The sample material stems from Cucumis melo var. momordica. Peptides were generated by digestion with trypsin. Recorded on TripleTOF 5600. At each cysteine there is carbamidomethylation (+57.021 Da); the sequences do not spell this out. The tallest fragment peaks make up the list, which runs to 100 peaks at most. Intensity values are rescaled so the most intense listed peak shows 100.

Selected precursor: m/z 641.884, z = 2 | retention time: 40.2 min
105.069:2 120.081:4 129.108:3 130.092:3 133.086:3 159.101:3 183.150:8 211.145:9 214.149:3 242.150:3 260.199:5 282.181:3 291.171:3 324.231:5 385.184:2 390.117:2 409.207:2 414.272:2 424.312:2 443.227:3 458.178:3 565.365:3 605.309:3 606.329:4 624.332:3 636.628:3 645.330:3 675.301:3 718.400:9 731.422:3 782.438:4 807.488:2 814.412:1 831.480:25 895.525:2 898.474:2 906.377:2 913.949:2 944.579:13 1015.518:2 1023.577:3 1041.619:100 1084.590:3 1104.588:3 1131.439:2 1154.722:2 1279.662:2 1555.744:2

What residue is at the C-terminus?
Lysine (K)

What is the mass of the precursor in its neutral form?
1281.753 Da, the result of (m/z minus 1.00728) times 2.

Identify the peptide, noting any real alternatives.
AGIPLLLESEIK
Match probability: 99%

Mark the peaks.
1041.619 is y9 | 831.480 is y7 | 944.579 is y8 | 211.145 is IP internal | 718.400 is y6 | 183.150 is IP-CO internal | 260.199 is y2 | 324.231 is IPL internal | 242.150 is b3 | 605.309 is y5 | 565.365 is b6 | 1023.577 is b10 | 807.488 is b8 | 1154.722 is y10